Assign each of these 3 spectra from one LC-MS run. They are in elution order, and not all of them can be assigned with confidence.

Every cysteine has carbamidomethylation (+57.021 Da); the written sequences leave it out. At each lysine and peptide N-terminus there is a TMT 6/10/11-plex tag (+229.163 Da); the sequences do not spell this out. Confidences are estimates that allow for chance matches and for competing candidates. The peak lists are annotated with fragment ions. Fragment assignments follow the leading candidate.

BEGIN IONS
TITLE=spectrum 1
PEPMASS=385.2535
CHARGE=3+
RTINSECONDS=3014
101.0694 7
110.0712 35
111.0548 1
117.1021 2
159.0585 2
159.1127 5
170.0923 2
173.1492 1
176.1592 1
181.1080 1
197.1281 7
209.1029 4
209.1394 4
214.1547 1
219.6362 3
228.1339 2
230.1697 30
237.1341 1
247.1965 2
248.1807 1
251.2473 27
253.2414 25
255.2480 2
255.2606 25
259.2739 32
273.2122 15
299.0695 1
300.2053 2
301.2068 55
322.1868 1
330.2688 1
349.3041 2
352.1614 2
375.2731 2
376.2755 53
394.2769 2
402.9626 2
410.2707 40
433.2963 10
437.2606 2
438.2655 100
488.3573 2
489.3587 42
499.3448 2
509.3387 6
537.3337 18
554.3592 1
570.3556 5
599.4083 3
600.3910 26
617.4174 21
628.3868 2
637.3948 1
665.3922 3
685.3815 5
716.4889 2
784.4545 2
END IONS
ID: no confident match

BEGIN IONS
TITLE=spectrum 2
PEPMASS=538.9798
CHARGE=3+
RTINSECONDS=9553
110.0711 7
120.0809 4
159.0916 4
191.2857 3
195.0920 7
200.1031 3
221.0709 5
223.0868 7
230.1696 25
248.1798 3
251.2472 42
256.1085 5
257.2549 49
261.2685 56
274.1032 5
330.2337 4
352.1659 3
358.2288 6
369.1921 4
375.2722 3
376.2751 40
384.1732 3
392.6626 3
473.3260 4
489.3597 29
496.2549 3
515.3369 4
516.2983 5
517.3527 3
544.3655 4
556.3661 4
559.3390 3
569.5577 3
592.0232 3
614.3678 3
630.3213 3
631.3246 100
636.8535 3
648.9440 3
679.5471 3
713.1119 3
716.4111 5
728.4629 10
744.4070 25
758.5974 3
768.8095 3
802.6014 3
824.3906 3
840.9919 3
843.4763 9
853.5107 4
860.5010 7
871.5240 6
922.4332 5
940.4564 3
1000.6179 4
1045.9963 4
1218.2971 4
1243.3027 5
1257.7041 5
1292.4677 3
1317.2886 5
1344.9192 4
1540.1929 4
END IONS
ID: not identified

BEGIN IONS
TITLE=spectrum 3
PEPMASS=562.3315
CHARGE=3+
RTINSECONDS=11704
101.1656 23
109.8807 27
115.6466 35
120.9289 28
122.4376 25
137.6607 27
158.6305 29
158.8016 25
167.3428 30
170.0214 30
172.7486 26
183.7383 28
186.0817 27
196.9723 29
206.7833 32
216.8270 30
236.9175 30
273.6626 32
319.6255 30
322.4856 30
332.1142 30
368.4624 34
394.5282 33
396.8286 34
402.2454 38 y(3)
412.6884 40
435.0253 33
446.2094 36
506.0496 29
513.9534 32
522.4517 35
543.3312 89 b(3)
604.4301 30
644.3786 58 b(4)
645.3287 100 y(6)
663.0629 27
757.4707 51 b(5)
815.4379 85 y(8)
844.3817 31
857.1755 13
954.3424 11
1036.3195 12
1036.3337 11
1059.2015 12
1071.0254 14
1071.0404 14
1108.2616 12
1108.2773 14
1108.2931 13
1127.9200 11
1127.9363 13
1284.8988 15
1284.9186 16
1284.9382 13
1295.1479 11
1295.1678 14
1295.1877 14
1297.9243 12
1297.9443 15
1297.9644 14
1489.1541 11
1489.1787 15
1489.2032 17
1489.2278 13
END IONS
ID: VVDTLLGLGADINR, very likely, 85%
Modifications: only the fixed ones
Calculated monoisotopic mass: 1683.9722 Da
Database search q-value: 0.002
Protein: GH29D-like beta-sandwich domain-containing protein (MGAL_10B052895, A0A8B6BV77)
Species: Mytilus galloprovincialis
Order not shown by the fragments: V1-D3, G7-L8, G9-D11, I12-R14

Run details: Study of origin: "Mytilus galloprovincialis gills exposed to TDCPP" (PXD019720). The specimen is from Mytilus galloprovincialis. Gill proteins extracted in urea/thiourea/CHAPS, pooled (4 gills), acetone-precipitated, reduced, alkylated, trypsin-digested, TMT6plex-labelled, high-pH reversed-phase fractionated (8 fractions); nanoLC-MS/MS on an LTQ Orbitrap Elite. Experimental condition: run type: fraction series; material: gills; mixed conditions: control, solvent control (acetone) and TDCPP 10 µg/L at 7 and 28 days; extract: high pH reversed-phase peptide fraction; fraction: fraction 6. Proteins were proteolysed with trypsin. MS instrument: LTQ Orbitrap Elite.